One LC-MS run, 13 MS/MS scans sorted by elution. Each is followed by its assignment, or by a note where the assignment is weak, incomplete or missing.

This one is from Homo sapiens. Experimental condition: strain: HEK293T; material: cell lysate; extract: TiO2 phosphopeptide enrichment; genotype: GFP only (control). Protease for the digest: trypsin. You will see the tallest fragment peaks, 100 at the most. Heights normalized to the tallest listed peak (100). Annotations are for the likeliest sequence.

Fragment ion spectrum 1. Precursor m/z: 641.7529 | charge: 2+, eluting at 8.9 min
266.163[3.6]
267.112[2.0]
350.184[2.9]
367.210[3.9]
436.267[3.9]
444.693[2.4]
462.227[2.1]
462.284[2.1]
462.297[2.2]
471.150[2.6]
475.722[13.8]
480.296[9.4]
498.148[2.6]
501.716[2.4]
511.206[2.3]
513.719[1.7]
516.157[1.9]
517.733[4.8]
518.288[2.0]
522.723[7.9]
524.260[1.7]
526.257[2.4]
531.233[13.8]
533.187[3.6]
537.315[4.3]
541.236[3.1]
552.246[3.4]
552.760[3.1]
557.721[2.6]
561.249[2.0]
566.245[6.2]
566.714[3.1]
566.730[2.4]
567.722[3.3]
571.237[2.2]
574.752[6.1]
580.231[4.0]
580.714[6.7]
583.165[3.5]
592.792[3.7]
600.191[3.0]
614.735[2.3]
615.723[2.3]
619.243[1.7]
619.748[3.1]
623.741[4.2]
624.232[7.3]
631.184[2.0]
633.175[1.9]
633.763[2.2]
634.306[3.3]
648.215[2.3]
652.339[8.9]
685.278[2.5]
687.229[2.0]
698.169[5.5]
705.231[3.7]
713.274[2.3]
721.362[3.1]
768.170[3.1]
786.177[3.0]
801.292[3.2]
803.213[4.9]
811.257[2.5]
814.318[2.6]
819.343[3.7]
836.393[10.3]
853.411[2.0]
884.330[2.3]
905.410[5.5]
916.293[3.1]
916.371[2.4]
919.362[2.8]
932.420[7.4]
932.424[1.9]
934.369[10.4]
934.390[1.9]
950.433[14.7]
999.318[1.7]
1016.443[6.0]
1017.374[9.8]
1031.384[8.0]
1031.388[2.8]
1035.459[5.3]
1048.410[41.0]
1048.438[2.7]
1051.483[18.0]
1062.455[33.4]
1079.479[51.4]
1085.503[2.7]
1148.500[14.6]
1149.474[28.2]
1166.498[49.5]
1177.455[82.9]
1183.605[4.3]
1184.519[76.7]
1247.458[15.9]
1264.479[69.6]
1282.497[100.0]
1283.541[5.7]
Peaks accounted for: none
Candidate peptides: unassigned

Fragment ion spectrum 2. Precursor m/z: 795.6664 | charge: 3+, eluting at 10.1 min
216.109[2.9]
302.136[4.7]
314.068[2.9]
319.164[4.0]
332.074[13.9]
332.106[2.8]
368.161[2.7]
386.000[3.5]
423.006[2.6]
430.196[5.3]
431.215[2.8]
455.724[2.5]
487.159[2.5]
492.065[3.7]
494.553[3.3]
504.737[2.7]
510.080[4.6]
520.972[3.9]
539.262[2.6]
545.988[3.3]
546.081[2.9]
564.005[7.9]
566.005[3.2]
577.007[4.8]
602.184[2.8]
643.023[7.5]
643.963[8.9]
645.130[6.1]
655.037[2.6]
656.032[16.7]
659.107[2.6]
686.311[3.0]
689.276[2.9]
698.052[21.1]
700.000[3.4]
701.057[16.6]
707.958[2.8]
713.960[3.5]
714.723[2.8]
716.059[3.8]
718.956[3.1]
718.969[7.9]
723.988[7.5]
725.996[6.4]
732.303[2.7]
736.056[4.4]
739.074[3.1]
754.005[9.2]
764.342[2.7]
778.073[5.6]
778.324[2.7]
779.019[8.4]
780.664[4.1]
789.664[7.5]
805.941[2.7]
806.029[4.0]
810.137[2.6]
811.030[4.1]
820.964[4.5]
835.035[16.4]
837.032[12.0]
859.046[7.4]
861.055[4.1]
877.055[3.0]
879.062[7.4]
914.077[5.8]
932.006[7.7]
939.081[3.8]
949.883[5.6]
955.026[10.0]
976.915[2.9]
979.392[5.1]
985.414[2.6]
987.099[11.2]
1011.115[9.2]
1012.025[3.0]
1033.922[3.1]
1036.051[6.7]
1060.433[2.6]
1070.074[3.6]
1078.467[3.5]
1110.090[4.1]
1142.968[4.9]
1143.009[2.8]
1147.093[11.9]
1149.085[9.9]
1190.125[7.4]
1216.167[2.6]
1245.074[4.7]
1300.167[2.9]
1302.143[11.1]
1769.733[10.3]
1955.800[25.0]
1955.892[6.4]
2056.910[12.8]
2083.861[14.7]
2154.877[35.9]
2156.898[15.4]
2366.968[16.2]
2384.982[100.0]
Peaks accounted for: none
Candidate peptides: no confident match

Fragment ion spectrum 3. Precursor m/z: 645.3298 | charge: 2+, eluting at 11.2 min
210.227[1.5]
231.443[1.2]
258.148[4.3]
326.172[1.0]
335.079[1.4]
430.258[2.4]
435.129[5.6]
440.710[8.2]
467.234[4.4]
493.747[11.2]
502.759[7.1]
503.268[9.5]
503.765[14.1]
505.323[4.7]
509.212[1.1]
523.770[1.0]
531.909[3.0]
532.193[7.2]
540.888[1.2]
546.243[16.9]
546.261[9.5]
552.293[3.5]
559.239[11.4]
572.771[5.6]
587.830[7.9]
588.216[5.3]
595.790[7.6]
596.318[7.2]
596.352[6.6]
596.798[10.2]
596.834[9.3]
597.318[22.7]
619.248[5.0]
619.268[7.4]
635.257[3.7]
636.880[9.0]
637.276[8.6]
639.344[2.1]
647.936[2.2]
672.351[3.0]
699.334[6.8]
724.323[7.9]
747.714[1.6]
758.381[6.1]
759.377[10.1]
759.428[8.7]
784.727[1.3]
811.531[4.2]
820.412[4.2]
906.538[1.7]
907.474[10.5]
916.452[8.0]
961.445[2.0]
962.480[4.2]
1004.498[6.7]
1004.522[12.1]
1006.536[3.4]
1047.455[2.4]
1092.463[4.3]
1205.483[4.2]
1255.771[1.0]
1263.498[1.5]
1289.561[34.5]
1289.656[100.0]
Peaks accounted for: none
Candidate peptides: unknown

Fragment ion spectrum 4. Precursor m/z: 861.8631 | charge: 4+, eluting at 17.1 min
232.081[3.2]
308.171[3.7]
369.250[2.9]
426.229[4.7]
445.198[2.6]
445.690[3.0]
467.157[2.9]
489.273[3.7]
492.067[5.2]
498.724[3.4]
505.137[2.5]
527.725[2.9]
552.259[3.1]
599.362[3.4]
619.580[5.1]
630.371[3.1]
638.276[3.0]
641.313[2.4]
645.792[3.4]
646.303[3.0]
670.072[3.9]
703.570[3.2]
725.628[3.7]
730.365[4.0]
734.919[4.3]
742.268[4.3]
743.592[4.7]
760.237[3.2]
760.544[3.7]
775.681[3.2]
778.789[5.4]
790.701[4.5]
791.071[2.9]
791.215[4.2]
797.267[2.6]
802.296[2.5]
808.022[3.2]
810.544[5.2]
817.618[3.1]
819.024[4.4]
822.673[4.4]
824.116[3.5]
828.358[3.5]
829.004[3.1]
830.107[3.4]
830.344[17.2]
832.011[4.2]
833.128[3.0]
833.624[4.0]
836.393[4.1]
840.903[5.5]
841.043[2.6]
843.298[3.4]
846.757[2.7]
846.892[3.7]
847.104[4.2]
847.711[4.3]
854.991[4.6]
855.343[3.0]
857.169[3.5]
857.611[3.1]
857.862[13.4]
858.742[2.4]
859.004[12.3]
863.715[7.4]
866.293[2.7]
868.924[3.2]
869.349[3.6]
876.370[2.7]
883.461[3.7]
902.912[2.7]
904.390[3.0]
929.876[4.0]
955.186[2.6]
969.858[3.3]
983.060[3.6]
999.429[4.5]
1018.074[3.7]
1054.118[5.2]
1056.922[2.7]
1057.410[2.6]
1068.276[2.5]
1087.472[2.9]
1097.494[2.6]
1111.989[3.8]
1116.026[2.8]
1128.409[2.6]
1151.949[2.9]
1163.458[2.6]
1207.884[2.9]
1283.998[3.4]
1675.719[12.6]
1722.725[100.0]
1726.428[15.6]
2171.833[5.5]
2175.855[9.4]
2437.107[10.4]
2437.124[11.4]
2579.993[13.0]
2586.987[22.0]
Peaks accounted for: none
Candidate peptides: unknown

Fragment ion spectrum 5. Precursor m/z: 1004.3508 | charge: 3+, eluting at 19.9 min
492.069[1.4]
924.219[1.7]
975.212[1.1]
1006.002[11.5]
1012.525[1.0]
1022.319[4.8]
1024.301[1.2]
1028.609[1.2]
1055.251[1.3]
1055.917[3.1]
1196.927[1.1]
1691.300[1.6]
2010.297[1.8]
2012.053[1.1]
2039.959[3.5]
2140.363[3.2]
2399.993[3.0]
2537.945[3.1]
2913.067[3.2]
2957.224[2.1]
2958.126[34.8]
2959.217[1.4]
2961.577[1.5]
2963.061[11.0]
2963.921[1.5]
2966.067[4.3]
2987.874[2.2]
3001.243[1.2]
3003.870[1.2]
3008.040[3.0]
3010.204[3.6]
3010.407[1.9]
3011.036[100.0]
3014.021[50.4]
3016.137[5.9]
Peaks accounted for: none
Candidate peptides: no confident match

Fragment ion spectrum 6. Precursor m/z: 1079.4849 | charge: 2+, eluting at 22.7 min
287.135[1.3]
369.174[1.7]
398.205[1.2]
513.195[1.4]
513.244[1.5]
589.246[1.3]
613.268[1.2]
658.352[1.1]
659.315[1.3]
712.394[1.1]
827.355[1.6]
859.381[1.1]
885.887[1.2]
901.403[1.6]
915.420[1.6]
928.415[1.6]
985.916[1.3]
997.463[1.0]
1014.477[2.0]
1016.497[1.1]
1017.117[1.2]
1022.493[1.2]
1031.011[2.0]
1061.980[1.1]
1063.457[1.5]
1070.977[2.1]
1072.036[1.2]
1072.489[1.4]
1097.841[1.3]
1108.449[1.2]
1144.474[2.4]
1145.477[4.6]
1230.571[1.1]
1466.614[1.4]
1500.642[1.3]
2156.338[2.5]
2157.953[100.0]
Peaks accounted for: 1072.489: y_9+; 1230.571: y_11+; 928.415: b_7+; 1070.977: prec-NH3++; 2157.953: prec+
Candidate peptides:
1. LEIY(ph)ISEGTHSTEEDINK: 50%
2. LEIYIS(ph)EGTHSTEEDINK: 10%
The fragments leave the site open.

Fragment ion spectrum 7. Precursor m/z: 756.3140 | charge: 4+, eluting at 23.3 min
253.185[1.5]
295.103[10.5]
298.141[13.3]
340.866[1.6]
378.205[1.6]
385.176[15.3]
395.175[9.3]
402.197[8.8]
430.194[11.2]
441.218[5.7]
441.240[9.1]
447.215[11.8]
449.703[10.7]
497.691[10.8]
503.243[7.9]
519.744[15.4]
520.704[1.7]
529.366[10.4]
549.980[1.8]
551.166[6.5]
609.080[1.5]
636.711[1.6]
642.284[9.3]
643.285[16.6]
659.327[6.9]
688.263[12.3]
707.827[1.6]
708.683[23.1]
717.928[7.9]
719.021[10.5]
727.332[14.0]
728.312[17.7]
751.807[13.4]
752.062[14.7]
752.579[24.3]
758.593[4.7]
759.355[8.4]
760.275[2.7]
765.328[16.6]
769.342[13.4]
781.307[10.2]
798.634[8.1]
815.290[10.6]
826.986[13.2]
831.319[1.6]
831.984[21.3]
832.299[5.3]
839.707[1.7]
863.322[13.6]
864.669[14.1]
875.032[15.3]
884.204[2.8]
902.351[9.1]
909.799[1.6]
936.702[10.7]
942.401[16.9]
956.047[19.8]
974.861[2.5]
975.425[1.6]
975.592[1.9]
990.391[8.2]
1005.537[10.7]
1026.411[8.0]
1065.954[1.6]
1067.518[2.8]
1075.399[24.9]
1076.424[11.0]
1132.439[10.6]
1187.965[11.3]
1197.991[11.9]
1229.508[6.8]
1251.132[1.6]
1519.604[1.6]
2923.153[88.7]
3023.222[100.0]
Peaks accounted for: none
Candidate peptides: none found

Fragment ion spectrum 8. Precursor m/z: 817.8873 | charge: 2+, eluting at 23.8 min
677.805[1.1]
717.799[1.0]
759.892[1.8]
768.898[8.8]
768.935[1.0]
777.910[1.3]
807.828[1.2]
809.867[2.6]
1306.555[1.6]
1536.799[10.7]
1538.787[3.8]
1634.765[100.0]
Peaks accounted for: 1306.555: b_11+; 768.898: prec-H3PO4++; 1634.765: prec+
Candidate peptides:
1. DIEAQIANNRT(ph)PGR: 40%

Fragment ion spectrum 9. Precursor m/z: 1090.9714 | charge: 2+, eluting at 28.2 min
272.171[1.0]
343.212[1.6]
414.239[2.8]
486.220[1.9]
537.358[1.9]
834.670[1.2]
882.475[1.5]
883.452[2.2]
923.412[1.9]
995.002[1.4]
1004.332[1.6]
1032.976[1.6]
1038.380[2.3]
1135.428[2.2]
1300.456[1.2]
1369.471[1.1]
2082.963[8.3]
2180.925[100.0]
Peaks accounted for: 272.171: y_2+; 343.212: y_3+; 414.239: y_4+; 2180.925: prec+
Candidate peptides:
1. GSTYLHC(cam)TPQGDWS(ph)PAAPR: 30%
2. GSTYLHC(cam)T(ph)PQGDWSPAAPR: 10%
3. GSTY(ph)LHC(cam)TPQGDWSPAAPR: 5%
The fragments leave the site open.

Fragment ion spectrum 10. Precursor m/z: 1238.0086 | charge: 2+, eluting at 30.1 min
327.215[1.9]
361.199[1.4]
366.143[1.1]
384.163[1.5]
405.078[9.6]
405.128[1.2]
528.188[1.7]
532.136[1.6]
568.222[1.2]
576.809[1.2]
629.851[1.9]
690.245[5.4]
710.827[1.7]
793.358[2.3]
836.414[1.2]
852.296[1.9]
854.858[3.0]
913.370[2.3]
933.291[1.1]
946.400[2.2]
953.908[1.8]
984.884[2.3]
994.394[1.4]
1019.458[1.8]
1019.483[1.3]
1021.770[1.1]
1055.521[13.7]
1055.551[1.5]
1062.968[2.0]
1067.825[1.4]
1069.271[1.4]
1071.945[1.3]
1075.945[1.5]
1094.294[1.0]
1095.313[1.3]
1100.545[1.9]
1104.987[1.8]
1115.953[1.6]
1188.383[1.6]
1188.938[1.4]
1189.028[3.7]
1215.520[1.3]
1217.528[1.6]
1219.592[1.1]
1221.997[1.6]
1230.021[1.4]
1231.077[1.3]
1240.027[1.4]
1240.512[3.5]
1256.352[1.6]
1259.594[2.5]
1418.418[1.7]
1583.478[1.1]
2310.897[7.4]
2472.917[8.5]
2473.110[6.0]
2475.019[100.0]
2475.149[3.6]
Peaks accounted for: none
Candidate peptides: no confident match

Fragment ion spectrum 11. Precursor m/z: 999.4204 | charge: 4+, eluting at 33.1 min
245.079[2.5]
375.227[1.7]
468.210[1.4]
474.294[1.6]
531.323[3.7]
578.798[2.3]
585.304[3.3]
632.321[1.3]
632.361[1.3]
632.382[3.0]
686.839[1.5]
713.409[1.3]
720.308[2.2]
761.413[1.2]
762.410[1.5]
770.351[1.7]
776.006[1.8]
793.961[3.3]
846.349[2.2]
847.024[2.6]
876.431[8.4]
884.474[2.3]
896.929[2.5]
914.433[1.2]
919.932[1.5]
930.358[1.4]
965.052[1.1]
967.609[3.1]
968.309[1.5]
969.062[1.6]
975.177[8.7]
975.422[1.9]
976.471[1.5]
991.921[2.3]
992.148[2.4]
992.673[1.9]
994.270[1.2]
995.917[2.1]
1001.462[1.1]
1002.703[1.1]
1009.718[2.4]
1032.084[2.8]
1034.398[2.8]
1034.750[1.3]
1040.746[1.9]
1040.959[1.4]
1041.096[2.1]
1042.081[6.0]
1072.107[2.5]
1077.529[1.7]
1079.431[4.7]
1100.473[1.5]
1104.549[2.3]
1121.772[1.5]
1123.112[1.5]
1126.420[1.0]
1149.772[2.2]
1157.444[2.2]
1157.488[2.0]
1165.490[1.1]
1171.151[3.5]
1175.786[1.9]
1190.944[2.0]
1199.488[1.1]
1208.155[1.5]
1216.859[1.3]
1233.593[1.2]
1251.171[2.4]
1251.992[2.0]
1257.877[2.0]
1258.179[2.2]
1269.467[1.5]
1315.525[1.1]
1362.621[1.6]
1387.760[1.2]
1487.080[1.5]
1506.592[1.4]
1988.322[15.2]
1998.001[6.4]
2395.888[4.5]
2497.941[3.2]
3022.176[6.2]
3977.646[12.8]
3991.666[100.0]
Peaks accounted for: none
Candidate peptides: not identified

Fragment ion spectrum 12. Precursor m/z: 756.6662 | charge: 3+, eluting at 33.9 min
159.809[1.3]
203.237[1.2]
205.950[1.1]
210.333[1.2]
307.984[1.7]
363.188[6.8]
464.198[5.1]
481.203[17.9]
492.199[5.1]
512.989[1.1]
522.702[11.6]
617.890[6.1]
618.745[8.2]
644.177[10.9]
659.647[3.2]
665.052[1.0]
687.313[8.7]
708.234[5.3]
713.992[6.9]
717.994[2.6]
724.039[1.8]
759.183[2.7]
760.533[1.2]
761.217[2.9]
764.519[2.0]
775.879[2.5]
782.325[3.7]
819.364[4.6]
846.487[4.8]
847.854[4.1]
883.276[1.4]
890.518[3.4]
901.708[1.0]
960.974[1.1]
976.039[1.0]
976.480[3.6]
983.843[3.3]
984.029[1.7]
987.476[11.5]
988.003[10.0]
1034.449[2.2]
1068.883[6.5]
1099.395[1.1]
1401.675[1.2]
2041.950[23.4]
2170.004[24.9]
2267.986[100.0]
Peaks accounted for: 363.188: y_3+; 890.518: y_8+; 708.234: b_7+; 522.702: b_10++; 2041.950: y_19-H3PO4+; 481.203: b_6-H3PO4+; 2267.986: prec+
Candidate peptides:
1. AGS(ph)PGEEQAHSC(cam)STLSLLSEK: 70%

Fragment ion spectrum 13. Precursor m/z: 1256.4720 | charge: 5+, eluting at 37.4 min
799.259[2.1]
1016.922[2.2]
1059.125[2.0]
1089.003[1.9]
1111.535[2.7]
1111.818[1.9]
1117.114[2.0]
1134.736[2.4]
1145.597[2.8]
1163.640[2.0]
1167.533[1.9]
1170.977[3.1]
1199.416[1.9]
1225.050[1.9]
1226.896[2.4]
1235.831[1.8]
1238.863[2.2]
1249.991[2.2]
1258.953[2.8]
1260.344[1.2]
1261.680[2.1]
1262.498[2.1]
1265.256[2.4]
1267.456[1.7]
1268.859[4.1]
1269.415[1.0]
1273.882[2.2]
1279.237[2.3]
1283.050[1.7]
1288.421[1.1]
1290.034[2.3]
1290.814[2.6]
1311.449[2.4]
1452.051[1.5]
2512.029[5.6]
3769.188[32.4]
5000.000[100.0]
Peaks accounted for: none
Candidate peptides: unknown